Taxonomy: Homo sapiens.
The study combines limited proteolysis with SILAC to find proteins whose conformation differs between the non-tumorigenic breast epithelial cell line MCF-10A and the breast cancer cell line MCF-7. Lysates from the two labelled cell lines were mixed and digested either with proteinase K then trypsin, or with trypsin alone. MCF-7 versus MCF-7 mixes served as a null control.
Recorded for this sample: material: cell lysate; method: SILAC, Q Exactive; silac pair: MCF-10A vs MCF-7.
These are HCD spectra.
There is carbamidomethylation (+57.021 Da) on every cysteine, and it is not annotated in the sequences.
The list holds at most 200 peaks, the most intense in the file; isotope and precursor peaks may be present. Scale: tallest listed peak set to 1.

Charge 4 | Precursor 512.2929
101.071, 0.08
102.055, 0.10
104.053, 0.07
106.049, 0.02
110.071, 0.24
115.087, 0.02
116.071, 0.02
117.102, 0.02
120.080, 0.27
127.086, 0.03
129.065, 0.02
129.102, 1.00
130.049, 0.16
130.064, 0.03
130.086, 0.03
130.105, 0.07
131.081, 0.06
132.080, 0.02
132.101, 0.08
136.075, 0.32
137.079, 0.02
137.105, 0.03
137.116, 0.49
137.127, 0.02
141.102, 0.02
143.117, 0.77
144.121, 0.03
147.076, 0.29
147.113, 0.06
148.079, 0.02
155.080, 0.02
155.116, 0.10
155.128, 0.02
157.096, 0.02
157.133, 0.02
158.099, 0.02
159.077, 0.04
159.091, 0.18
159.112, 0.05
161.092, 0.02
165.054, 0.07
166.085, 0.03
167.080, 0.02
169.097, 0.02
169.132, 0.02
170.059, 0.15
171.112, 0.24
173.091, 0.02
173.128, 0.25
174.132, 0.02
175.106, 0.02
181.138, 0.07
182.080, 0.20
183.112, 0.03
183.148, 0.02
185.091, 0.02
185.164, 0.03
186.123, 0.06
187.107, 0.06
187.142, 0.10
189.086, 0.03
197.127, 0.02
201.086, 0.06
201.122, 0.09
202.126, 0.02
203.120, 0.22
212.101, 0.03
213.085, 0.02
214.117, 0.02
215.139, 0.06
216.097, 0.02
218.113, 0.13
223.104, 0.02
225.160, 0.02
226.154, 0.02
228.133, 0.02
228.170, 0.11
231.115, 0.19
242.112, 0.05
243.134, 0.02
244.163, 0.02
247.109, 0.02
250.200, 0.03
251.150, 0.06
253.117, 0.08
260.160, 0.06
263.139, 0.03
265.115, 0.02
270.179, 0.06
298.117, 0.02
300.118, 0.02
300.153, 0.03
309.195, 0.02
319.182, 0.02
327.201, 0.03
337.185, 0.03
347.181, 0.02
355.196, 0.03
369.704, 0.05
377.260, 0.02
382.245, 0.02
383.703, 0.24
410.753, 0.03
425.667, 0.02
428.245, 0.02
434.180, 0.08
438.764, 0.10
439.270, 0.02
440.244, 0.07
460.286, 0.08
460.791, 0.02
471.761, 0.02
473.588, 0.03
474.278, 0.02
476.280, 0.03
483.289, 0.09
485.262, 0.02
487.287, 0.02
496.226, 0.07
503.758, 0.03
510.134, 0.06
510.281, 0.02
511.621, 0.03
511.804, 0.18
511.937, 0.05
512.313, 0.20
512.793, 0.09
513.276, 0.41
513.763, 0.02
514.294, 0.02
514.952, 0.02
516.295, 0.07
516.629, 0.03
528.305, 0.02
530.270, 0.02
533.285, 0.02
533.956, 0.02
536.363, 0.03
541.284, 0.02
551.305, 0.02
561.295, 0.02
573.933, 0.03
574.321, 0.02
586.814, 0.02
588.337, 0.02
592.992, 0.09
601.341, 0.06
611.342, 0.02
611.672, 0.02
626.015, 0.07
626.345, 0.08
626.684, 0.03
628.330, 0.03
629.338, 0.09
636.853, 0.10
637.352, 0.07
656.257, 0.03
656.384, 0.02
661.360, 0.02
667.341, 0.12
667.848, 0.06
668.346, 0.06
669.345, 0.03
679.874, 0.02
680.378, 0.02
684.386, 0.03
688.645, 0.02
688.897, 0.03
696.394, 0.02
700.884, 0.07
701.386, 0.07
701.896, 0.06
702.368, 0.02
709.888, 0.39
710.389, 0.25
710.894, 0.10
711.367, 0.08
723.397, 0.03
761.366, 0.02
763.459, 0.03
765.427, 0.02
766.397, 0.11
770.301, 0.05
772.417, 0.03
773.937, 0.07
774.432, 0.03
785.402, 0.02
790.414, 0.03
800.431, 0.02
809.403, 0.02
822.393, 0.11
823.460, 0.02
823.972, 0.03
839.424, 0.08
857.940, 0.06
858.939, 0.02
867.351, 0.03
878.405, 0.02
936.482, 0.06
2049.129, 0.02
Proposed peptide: GLVMVKPGSIKPHQKVEAQ 0.99
Modifications: none | Monoisotopic mass: 2045.1456 Da | Precursor mass error: -1.5 ppm | Explained intensity: 31% | Protein match: Elongation factor Tu, mitochondrial (TUFM, P49411) | Neutral mass: 2045.142 Da | Stretches of unproven order: G1-L2, G8-K11, K15-E17
Ions assigned: 147.076: y1, 218.113: y2, 574.321: y5, 702.368: y6, 839.424: y7, 936.482: y8, 661.360: y12++, 709.888: y13++, 473.588: y13+++, 773.937: y14++, 516.295: y14+++, 823.460: y15++, 592.992: y16+++, 626.015: y17+++, 171.112: b2, 270.179: b3, 129.065: y1-H2O, 130.049: y1-NH3, 201.086: y2-NH3, 822.393: y7-NH3, 700.884: y13-H2O++, 765.427: b8-NH3, 143.117: a2, 242.112: internal PGS, 300.153: internal VEA, 355.196: internal PGSI, 382.245: internal VKPG, 428.245: internal KVEA, 483.289: internal PGSIK, 101.071: immonium Q, 102.055: immonium E, 104.053: immonium M, 110.071: immonium H, 144.121: a2 M+1, 148.079: y1 M+1, 516.629: y14+++ M+1, 626.345: y17+++ M+1, 626.684: y17+++ M+2, 701.386: y13-H2O++ M+1, 710.389: y13++ M+1, 710.894: y13++ M+2, 774.432: y14++ M+1